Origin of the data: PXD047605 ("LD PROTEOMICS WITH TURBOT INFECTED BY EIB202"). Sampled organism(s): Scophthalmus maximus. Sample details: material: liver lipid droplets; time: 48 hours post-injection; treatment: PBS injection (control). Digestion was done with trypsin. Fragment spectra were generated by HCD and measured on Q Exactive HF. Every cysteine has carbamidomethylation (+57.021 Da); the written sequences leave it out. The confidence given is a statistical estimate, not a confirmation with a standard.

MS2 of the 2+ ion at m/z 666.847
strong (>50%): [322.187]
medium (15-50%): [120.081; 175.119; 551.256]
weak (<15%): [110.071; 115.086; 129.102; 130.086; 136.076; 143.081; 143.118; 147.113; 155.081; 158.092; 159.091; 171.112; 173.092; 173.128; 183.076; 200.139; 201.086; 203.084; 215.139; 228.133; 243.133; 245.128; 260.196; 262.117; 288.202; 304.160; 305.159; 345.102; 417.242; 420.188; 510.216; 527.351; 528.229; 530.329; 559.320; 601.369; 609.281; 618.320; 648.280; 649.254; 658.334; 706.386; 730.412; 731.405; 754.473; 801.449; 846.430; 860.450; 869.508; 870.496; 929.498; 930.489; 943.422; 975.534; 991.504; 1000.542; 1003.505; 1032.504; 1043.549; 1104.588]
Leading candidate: AAFNQAEALIER
P(correct): 99%
PTMs: none
Chemical formula: C58H93N17O19
Calculated monoisotopic mass: 1331.6834 Da
Intensity explained: 22%
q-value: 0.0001
Interpreted peaks: 115.086 = a2+, 120.081 = imm(F), 143.081 = b2+, 158.092 = y1-NH3+, 175.119 = y1+, 304.160 = y2+, 417.242 = y3+, 530.329 = y4+, 601.369 = y5+, 658.334 = parent-NH3++, 730.412 = y6+, 801.449 = y7+, 929.498 = y8+, 1043.549 = y9+